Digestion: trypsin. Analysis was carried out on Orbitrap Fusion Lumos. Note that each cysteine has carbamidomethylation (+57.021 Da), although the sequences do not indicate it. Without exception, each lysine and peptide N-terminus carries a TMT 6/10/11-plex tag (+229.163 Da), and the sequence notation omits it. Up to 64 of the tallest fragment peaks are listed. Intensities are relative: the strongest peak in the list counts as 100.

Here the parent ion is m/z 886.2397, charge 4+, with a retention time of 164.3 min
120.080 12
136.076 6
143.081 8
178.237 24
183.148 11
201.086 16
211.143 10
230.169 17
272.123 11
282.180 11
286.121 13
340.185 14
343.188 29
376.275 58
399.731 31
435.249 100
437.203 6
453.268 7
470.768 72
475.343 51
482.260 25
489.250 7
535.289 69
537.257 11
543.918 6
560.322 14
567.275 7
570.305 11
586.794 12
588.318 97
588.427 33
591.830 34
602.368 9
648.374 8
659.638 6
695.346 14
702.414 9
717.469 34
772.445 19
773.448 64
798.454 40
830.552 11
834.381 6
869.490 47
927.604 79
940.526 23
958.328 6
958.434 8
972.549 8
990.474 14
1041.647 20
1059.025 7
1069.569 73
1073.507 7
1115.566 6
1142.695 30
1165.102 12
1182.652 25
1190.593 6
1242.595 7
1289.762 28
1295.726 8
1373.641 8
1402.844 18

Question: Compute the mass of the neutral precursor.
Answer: The value is 3540.930 Da, the product of (m/z − 1.00728) and 4.

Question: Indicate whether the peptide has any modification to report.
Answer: None.

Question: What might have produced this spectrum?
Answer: DGSVPLAAEILAGGCAGGSQVIFTNPLEIVK, 99%

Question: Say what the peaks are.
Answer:
imm. F: 120.080
int AA: 143.081
int PL-CO: 183.148
int AE: 201.086
int PL: 211.143
whole tag: 230.169
int AAE: 272.123
int PLA: 282.180
int PLE: 340.185
y(1)+: 376.275
int PLEI: 453.268
y(2)+: 475.343
int PLAAE: 482.260
b(3)+: 489.250
a(4)+: 560.322
b(4)-H2O+: 570.305
b(4)+: 588.318
y(3)+: 588.427
y(4)+: 717.469
b(6)+: 798.454
y(5)+: 830.552
b(7)+: 869.490
y(6)+: 927.604
b(8)+: 940.526
y(7)+: 1041.647
b(9)+: 1069.569
y(8)+: 1142.695
b(10)+: 1182.652
y(9)+: 1289.762
b(11)+: 1295.726
y(10)+: 1402.844

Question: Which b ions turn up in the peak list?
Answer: b3, b4, b6, b7, b8, b9, b10 and b11.